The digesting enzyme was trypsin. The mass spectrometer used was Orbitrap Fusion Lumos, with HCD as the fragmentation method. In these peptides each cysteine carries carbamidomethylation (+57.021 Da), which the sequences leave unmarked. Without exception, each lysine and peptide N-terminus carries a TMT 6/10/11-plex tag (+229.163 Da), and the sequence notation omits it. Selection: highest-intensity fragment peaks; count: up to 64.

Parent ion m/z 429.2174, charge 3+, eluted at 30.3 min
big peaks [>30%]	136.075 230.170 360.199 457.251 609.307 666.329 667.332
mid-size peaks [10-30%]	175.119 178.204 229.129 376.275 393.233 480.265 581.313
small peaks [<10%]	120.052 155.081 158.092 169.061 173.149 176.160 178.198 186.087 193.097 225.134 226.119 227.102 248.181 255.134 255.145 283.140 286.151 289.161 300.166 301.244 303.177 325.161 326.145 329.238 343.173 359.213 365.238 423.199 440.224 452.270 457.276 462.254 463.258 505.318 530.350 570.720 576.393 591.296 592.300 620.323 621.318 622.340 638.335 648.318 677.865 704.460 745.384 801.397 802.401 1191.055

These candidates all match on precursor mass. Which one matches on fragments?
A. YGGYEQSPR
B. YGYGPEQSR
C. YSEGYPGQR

Answer: C
For the b and y ions, the match counts are 2 for A, 2 for B and 9 for C.

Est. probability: 99%
Annotation:
175.119	y1+
303.177	y2+
360.199	y3+
457.251	y4+
229.129	y4++
393.233	b1+
480.265	b2+
609.307	b3+
666.329	b4+
158.092	y1-NH3+
286.151	y2-NH3+
343.173	y3-NH3+
440.224	y4-NH3+
462.254	b2-H2O+
591.296	b3-H2O+
648.318	b4-H2O+
365.238	a1+
452.270	a2+
581.313	a3+
638.335	a4+
155.081	internal PG
186.087	internal GQ
283.140	internal PGQ
136.075	immonium Y
230.170	tag ion